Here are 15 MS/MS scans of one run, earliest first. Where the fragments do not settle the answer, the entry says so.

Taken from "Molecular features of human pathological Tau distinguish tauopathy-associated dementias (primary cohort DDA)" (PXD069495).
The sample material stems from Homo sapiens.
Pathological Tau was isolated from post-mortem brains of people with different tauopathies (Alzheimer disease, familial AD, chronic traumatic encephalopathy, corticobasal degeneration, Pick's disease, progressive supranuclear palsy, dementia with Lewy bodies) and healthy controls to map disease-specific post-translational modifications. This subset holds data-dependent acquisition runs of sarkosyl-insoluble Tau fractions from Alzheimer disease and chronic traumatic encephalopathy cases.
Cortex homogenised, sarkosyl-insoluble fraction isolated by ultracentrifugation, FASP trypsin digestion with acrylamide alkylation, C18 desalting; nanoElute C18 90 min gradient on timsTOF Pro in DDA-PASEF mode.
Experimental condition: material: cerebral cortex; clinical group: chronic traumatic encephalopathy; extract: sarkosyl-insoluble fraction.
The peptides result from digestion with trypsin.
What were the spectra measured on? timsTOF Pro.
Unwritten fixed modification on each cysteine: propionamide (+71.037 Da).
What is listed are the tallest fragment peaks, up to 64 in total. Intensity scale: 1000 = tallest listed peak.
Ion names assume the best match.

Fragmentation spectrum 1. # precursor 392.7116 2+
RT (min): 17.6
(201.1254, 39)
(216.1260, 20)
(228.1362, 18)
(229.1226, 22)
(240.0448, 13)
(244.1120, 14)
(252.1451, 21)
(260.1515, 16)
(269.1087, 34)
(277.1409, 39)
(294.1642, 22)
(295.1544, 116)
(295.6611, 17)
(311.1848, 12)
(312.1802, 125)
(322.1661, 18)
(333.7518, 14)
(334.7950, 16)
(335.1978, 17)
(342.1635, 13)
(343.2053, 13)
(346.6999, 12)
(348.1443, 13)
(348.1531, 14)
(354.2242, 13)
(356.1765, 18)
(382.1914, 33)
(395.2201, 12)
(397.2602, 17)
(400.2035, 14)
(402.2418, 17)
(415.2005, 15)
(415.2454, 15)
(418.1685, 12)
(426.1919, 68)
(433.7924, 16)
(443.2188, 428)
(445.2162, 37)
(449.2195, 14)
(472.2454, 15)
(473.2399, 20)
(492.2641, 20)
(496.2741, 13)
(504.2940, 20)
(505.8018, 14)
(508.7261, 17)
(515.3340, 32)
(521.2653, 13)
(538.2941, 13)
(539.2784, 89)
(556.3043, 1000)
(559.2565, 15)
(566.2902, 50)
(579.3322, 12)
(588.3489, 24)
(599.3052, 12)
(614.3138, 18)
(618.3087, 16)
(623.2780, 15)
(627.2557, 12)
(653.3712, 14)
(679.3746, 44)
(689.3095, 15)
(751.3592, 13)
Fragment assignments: none
ID: no peptide assigned

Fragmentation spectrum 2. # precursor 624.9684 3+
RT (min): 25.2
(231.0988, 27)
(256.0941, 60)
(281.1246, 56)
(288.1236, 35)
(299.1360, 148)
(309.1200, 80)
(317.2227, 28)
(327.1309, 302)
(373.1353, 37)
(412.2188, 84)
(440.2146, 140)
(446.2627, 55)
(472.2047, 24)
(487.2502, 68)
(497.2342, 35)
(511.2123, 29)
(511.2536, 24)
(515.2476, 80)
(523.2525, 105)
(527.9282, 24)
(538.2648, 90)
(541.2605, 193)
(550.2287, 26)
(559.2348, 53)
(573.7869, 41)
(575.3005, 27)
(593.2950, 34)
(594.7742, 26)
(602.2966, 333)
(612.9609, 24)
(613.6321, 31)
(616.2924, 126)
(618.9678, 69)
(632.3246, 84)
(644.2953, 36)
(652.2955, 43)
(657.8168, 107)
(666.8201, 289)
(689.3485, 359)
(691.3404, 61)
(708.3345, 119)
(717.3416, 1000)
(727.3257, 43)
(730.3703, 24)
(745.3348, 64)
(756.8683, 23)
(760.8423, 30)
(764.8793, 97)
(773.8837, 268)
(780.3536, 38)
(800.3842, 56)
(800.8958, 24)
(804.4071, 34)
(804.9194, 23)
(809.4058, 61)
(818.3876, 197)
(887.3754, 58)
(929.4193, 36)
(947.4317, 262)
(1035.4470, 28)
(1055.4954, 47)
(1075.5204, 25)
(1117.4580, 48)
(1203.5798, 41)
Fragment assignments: y5 at 689.3485, y6 at 818.3876, y7 at 947.4317, y11(2+) at 666.8201, b5 at 541.2605, b10 at 1055.4954, y4-H2O at 515.2476, y6-H2O at 800.3842, y7-H2O at 929.4193, y11-H2O(2+) at 657.8168, b5-H2O at 523.2525, parent-H2O(3+) at 618.9678, internal KEPG at 412.2188
ID: EKEPGNSALEEREQEK - doubtful, 25%

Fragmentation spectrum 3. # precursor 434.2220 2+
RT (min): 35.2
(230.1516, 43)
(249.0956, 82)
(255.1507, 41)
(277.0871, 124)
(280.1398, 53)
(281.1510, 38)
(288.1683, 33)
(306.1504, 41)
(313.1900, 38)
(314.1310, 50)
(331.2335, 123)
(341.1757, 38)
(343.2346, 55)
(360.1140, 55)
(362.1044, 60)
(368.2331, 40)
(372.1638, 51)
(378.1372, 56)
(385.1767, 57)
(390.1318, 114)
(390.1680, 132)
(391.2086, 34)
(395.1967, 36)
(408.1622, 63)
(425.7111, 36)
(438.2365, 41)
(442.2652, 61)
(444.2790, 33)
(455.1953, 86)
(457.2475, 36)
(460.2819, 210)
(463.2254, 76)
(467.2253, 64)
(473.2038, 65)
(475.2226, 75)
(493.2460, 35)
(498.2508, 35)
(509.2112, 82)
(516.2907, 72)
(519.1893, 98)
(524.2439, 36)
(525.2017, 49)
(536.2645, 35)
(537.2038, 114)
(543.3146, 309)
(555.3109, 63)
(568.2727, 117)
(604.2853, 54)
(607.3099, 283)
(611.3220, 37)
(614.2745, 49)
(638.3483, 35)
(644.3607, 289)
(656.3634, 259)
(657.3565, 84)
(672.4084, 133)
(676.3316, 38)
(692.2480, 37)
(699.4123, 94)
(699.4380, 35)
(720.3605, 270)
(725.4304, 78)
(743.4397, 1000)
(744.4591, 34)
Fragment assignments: none
ID: no peptide assigned

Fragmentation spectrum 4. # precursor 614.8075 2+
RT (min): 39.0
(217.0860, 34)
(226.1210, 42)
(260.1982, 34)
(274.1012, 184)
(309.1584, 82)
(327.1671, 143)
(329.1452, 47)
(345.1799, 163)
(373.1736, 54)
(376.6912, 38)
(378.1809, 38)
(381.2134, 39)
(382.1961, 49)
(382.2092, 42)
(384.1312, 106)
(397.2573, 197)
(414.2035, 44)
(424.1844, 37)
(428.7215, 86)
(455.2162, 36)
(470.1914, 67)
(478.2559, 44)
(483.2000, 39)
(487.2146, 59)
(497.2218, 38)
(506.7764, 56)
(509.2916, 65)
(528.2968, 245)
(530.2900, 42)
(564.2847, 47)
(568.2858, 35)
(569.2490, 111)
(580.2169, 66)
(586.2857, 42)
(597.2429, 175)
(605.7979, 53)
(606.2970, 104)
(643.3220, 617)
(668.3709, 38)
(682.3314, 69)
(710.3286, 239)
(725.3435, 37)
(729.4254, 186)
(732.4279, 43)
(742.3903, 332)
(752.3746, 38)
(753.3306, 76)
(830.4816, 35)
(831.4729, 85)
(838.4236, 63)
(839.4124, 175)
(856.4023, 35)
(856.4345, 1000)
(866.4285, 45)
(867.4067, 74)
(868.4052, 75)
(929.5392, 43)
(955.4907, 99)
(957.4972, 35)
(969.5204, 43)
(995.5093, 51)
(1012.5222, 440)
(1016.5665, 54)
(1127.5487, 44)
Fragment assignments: none
ID: no reliable match

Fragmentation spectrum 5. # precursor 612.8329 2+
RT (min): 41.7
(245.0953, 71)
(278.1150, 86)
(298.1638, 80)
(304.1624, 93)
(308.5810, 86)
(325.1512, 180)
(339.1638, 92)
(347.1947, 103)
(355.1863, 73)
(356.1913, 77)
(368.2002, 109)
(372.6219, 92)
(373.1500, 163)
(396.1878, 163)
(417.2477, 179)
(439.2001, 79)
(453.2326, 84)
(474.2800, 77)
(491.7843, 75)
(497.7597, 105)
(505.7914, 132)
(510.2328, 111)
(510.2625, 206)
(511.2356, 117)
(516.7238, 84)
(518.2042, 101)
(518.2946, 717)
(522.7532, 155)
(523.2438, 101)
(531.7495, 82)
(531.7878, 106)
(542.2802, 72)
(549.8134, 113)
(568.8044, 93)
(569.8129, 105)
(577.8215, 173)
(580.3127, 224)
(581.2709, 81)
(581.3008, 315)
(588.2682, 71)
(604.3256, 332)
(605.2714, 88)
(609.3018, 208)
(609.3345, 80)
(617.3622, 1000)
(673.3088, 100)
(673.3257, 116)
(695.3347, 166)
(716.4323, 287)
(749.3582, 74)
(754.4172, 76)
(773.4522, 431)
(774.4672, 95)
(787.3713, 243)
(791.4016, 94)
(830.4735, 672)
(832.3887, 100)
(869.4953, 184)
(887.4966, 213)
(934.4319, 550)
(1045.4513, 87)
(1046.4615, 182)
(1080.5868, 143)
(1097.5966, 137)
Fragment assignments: none
ID: no reliable match

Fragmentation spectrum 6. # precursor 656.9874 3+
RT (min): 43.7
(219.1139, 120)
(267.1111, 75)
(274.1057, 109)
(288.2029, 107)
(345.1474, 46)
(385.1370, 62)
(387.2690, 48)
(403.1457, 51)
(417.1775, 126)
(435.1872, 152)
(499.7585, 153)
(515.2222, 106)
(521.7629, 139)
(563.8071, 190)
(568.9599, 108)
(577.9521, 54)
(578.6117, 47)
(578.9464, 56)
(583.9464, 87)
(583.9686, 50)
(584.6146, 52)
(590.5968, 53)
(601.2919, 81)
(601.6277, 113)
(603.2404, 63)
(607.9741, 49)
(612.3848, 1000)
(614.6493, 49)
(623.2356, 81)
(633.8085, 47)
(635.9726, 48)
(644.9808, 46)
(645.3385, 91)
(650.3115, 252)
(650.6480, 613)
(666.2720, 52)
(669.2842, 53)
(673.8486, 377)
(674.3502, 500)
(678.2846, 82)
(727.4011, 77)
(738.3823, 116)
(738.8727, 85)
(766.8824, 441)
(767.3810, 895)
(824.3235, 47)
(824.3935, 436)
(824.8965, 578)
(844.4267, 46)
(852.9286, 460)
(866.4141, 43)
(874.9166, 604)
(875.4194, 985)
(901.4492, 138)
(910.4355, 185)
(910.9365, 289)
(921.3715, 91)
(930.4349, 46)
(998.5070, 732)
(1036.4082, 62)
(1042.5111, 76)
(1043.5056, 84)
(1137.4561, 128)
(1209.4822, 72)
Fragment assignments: none
ID: not identified

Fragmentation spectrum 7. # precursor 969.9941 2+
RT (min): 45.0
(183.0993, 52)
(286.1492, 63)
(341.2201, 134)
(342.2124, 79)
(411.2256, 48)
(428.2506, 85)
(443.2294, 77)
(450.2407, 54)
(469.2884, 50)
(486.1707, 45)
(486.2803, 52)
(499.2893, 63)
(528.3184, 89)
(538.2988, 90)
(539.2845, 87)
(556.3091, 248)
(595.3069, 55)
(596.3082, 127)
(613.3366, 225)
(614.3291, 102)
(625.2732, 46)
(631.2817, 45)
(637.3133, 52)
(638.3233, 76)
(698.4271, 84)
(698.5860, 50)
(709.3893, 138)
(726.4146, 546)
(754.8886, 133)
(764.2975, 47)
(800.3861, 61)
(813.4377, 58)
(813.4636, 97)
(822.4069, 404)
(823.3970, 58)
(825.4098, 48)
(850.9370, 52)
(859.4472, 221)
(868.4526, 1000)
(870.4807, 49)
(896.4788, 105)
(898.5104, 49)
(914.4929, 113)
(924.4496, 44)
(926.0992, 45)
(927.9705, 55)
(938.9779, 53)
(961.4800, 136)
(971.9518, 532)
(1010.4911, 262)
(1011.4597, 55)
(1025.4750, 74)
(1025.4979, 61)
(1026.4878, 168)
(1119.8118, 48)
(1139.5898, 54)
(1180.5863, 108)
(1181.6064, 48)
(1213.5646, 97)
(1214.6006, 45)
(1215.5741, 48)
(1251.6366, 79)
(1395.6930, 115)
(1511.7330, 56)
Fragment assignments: y7 at 868.4526, y10 at 1213.5646, b5 at 499.2893, b6 at 613.3366, b7 at 726.4146, b6-NH3 at 596.3082, b7-NH3 at 709.3893, b14-NH3 at 1511.7330, parent-NH3(2+) at 961.4800, internal AKEV at 428.2506
ID: LAGKENITEDEAKEVHR - doubtful, 30%

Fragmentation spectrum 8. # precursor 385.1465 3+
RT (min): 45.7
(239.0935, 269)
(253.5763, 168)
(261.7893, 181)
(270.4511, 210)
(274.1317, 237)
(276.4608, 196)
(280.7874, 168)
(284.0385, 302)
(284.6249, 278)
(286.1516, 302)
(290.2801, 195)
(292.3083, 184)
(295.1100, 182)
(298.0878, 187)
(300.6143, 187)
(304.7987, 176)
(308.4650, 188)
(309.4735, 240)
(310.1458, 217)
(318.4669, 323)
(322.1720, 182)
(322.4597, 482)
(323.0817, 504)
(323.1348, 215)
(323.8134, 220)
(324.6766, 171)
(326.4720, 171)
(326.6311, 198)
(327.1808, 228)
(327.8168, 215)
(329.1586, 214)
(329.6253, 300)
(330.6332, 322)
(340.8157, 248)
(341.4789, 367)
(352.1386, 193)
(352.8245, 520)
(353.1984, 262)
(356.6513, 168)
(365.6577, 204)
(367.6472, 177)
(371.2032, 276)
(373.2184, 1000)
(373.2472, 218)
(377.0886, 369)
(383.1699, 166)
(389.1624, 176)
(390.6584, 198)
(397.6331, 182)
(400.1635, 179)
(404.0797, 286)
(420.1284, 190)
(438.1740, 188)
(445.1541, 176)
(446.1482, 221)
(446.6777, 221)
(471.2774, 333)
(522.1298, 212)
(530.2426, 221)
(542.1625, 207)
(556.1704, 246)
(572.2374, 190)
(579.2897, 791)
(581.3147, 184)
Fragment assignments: none
ID: unknown

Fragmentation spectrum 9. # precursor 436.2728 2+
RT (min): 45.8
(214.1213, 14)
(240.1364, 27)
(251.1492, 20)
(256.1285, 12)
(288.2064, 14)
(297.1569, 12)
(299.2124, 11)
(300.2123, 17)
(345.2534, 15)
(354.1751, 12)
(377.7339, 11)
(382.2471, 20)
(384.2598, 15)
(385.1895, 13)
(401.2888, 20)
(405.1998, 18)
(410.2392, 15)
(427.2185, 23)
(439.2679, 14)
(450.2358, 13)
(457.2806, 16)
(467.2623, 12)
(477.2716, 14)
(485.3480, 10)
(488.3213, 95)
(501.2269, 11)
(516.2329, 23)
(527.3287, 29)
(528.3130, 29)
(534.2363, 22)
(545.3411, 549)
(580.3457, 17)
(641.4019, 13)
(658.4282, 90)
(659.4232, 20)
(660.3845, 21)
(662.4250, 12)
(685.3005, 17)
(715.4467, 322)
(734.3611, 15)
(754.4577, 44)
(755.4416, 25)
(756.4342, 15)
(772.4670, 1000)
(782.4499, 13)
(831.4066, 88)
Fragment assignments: none
ID: none found

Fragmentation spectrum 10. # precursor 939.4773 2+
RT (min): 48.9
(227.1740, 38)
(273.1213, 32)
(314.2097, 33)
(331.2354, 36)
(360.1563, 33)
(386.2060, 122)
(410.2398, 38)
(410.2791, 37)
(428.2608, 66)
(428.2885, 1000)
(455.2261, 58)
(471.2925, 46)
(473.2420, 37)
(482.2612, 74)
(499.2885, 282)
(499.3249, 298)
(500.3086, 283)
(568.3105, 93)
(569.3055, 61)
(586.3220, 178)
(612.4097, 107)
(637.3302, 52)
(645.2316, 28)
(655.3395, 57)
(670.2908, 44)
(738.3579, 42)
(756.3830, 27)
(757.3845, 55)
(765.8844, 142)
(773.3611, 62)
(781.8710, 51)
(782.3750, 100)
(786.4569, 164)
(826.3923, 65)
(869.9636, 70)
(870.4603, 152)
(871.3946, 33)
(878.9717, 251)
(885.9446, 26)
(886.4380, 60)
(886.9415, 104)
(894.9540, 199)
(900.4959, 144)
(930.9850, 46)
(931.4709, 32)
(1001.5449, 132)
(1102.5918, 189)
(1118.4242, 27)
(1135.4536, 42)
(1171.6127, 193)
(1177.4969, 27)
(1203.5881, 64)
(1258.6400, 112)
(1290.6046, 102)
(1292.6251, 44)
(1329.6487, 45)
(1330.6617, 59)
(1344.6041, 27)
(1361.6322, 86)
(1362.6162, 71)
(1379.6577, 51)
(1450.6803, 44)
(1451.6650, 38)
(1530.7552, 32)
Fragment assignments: none
ID: no confident match

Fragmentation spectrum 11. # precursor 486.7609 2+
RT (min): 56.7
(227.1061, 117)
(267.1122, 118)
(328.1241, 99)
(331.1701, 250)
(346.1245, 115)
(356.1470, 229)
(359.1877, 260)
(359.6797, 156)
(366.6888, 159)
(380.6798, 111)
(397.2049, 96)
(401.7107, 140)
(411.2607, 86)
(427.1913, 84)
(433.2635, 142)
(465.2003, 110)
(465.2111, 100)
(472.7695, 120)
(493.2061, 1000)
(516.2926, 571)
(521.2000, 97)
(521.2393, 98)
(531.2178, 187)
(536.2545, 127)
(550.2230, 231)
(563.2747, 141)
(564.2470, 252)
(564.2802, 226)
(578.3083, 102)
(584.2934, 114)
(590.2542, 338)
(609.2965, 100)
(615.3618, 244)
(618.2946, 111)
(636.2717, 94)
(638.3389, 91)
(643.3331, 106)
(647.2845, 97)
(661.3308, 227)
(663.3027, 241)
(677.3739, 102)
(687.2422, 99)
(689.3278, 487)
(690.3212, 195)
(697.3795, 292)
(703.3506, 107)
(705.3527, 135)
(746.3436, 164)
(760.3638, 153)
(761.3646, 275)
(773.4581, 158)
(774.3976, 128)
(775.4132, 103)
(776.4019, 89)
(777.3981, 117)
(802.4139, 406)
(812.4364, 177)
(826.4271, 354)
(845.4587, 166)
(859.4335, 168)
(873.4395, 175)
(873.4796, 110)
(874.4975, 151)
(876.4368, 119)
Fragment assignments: none
ID: none found

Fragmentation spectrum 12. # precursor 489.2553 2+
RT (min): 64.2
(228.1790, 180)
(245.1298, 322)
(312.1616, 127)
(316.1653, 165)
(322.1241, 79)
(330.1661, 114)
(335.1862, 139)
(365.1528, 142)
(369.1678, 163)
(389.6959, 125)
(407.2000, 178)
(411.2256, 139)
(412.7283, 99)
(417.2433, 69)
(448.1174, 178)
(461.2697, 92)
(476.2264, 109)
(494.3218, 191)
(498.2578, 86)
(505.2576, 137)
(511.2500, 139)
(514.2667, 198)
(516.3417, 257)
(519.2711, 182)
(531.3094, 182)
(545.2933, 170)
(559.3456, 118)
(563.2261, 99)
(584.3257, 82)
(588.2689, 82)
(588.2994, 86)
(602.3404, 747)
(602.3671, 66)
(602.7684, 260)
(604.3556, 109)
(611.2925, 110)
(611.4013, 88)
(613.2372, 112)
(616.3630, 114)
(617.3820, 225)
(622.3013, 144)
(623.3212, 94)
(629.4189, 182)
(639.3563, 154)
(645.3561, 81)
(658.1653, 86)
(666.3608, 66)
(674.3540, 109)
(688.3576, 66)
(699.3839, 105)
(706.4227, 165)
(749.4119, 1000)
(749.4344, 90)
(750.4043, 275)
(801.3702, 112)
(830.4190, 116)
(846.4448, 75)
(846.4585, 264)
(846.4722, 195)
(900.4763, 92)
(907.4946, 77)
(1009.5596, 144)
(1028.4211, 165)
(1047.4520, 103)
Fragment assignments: y4 at 531.3094, y5 at 602.3404, y6 at 749.4119, y7 at 846.4585, internal PFA at 316.1653, internal FAWA at 476.2264
ID: MPFAWAVR - leaning, 80%

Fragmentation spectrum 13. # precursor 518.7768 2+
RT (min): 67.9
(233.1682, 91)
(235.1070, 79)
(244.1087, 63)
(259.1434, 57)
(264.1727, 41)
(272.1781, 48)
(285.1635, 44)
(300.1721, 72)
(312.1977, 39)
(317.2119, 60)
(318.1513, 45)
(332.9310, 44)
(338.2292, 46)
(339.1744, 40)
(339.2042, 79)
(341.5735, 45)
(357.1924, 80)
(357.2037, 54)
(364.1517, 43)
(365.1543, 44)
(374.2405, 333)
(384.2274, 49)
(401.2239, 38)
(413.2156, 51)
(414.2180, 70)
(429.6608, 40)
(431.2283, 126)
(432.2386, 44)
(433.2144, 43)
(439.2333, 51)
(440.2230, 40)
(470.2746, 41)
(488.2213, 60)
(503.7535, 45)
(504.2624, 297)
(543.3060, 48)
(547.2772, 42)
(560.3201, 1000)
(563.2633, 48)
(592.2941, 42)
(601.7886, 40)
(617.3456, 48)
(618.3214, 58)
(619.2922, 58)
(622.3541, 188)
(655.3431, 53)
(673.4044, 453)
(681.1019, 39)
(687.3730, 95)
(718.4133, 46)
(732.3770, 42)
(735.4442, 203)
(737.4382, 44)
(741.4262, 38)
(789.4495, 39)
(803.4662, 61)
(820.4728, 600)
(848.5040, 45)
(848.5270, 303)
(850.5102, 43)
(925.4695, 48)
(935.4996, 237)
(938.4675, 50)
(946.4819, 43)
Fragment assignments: none
ID: not identified

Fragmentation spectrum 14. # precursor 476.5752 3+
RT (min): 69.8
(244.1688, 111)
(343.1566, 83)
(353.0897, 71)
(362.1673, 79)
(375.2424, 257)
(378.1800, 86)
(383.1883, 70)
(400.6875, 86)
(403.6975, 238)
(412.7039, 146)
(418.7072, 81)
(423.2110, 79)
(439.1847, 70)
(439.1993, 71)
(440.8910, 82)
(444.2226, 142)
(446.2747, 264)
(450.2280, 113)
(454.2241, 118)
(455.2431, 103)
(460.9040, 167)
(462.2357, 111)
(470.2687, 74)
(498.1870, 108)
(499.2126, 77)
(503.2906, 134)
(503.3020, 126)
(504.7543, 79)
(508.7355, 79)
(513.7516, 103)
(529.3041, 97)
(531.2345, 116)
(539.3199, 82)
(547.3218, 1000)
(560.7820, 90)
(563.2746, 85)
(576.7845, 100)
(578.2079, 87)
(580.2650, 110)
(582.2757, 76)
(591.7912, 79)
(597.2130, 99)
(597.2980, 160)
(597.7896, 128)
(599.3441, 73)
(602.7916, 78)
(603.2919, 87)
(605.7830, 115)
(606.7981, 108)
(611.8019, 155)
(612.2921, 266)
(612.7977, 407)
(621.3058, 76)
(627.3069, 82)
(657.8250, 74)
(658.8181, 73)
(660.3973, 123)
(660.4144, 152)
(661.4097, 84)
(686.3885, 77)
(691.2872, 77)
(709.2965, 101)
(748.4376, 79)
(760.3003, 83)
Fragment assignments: none
ID: unknown

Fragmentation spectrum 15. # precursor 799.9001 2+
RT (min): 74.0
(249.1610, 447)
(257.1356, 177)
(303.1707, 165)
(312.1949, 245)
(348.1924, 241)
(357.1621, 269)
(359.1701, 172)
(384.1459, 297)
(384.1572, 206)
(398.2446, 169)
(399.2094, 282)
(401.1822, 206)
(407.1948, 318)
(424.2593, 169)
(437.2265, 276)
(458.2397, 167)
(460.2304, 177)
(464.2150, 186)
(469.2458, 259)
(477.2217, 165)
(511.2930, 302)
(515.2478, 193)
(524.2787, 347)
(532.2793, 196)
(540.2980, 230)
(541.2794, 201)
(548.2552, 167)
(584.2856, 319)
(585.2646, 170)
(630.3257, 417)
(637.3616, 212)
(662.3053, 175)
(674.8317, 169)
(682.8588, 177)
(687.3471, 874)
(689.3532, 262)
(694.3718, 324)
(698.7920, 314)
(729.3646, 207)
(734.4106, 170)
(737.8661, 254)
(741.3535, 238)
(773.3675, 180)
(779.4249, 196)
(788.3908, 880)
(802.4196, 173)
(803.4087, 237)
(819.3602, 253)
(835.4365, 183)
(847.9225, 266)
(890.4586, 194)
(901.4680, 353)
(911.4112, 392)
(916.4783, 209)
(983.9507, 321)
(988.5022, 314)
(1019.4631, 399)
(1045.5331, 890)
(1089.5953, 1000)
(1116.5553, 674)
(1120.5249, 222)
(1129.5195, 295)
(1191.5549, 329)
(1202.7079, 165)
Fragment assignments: none
ID: unidentified